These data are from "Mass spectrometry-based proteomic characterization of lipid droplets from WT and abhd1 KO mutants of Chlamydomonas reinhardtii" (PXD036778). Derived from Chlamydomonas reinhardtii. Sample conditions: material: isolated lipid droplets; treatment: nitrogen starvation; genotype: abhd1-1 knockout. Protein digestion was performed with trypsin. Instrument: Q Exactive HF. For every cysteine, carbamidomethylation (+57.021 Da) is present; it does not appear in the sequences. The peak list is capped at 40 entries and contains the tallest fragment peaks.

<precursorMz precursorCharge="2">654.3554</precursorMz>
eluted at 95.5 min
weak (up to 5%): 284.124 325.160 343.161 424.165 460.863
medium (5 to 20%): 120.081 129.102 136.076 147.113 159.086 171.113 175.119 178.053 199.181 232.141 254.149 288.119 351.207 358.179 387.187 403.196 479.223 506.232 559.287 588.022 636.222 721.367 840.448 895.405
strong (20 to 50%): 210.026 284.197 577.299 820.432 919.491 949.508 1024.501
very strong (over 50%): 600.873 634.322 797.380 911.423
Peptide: VALINYGPEFGK (confidence 99%)
Mods: none
Formula: C62H94N14O17
Monoisotopic mass: 1306.6921 Da
Intensity explained: 53%
Backbone bonds with an ion: 8 of 11
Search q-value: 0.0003
Protein match: Large ribosomal subunit protein eL14 domain-containing protein (CHLRE_17g701200v5, A8IQE3)
Residues: 12-23
Species: Chlamydomonas reinhardtii
Precursor neutral mass: 1306.696 Da
Stretches of unproven order: V1-A2, P8-E9, F10-G11
What each peak is: 147.113 is y1, 351.207 is y3, 577.299 is y5, 634.322 is y6, 797.380 is y7, 911.423 is y8, 1024.501 is y9, 171.113 is b2, 284.197 is b3, 129.102 is y1-H2O, 559.287 is y5-H2O, 284.124 is int GPE, 120.081 is imm(F), 136.076 is imm(Y)
Another precursor seems to contribute: TGEVVVFNLDGR (2+), giving 175.119 is y1, 232.141 is y2, 288.119 is b3, 387.187 is b4, 721.367 is y6, 820.432 is y7